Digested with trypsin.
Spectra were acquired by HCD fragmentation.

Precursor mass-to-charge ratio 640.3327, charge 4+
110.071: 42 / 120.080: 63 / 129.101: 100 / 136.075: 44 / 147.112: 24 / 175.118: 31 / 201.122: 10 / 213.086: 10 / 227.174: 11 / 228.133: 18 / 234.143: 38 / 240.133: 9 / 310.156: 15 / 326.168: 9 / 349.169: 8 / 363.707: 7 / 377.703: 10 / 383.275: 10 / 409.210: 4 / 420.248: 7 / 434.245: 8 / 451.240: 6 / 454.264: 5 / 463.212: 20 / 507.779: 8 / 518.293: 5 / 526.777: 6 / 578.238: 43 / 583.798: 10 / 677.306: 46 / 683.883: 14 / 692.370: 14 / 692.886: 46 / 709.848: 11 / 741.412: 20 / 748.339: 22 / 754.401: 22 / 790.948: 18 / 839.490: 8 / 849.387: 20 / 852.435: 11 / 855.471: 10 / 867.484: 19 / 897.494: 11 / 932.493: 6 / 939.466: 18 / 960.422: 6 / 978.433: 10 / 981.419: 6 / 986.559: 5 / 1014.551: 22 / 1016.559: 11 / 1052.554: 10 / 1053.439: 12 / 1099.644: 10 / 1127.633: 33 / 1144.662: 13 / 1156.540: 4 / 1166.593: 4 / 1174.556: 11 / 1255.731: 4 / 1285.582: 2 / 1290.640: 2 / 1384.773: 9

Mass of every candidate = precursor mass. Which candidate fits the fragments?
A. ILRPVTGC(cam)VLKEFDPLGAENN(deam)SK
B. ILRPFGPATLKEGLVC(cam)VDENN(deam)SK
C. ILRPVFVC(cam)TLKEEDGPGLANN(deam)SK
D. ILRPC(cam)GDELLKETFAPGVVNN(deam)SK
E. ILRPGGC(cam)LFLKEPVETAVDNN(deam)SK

ILRPGGC(cam)LFLKEPVETAVDNN(deam)SK, candidate E. The counts of b and y ions that match are 8 for A, 7 for B, 7 for C, 7 for D and 25 for E.

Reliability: very likely
Peak assignments: imm F (120.080) | y1-H2O (129.101) | y1 (147.112) | b2 (227.174) | y2 (234.143) | internal EPV (326.168) | y3 (349.169) | b7^2 (377.703) | b3 (383.275) | b8^2 (434.245) | internal KEPV (454.264) | y4 (463.212) | b9^2 (507.779) | internal FLKE (518.293) | y5 (578.238) | y6 (677.306) | b12-H2O^2 (683.883) | b12^2 (692.886) | b13^2 (741.412) | y7 (748.339) | b7 (754.401) | b14^2 (790.948) | a8 (839.490) | y8 (849.387) | b15^2 (855.471) | b8 (867.484) | y9-H2O (960.422) | y9 (978.433) | a9 (986.559) | b9 (1014.551) | a10 (1099.644) | b10 (1127.633) | y11-H2O (1156.540) | y11 (1174.556) | b11 (1255.731) | y12-H2O (1285.582) | b12 (1384.773)